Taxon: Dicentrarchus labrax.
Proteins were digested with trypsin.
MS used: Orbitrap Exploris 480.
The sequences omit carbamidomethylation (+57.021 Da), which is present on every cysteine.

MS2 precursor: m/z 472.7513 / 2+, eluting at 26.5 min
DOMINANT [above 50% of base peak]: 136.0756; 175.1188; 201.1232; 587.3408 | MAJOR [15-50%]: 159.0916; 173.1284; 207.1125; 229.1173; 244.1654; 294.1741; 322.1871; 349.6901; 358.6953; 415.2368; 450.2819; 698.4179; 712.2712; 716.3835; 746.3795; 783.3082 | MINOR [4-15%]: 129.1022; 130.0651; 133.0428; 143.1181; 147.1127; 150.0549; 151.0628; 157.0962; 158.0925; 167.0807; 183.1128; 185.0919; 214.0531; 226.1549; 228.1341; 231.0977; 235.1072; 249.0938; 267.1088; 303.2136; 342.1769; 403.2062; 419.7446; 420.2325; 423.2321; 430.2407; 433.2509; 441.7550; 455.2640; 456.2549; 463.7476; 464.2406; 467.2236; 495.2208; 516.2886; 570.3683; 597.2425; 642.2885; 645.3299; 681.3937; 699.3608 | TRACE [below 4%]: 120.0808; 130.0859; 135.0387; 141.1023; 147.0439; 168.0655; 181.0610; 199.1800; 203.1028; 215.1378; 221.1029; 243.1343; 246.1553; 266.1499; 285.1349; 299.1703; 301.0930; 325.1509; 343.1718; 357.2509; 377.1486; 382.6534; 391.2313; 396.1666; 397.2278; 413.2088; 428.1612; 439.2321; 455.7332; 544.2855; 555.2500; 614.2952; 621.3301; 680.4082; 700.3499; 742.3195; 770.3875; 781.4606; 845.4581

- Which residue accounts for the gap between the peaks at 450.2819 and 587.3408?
  Measured gap 137.0589 versus residue mass 137.0589: a match to histidine (H).

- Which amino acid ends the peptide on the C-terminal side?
  Arginine (R)

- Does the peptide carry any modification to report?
  No reportable modification.

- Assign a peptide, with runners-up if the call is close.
  DLEHFKR
Conf.: near certain

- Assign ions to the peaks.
  a2 = 201.1232; y4 = 587.3408; y1 = 175.1188; y4^2+ = 294.1741; y5 = 716.3835; y3 = 450.2819; b2 = 229.1173; y5-H2O^2+ = 349.6901; y6^2+ = 415.2368; y5^2+ = 358.6953; y2 = 303.2136; precursor-NH3^2+ = 464.2406; b4 = 495.2208; internal-EH = 267.1088; precursor-H2O^2+ = 463.7476; y1-NH3 = 158.0925; y3-NH3 = 433.2509; y5-NH3 = 699.3608; a4 = 467.2236; b5 = 642.2885; immonium F = 120.0808; internal-HF = 285.1349; internal-LE-CO = 215.1378; a5 = 614.2952; internal-LE = 243.1343; b6 = 770.3875